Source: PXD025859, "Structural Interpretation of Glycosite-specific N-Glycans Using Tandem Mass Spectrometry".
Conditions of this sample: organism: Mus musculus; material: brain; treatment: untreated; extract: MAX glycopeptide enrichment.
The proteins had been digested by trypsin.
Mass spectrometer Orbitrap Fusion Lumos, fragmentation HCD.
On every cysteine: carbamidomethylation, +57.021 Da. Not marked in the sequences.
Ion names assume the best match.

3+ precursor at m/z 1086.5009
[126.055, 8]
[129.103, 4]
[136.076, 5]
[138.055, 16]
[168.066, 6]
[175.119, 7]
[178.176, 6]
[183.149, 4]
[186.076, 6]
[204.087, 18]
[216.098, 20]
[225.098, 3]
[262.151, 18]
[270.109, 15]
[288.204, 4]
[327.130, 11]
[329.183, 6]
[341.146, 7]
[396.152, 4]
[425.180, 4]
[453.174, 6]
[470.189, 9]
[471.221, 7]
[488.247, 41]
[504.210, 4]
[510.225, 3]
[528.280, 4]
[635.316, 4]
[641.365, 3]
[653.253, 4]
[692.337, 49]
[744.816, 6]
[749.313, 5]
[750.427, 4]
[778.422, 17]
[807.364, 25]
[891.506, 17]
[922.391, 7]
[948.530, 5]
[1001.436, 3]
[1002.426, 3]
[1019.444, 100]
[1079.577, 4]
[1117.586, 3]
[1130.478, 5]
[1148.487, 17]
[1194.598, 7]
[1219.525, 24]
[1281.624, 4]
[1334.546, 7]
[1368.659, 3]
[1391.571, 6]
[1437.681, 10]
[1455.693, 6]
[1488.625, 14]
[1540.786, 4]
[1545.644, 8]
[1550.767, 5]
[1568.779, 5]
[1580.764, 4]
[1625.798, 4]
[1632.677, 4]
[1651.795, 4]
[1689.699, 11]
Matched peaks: y1 +R at 175.119; y2 +S at 262.151; y4 +PE at 488.247; y5 +F at 635.316; y6 +G at 692.337; y7 +D at 807.364; y8 +D at 922.391; y9 +P at 1019.444; y9(2+) at 510.225; y10 +E at 1148.487; y11 +A at 1219.525; y12 +D at 1334.546; y13 +G at 1391.571; y14 +P at 1488.625; y14(2+) at 744.816; y15 +G at 1545.644; y16 +S at 1632.677; y17 +G at 1689.699; b2 +SQ at 216.098; b3 +L at 329.183; b5 +QA at 528.280; b6 +L at 641.365; b7 +H at 778.422; b8 +I at 891.506; b9 +G at 948.530; b10 +M at 1079.577; b11 +D at 1194.598; b12 +S at 1281.624; b13 +S at 1368.659; b14 +S at 1455.693; b15 +I at 1568.779; b16 +G at 1625.798; y4-NH3 at 471.221; y9-H2O at 1001.436; y9-NH3 at 1002.426; y10-H2O at 1130.478; b14-H2O at 1437.681; b15-H2O at 1550.767; a7 at 750.427; a15 at 1540.786; int(PGD) at 270.109; int(GPGD) at 327.130; int(PGDA) at 341.146; int(PGDAE) at 470.189
Proposed peptide: SQLQALHIGMDSSSIGSGPGDAEPDDGFPESR
Posterior probability: 99%
Mods: none | Elemental formula: C135H209N39O53S | Mass error: +7.1 ppm | Explained intensity: 82% | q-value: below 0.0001 | Organism: Mus musculus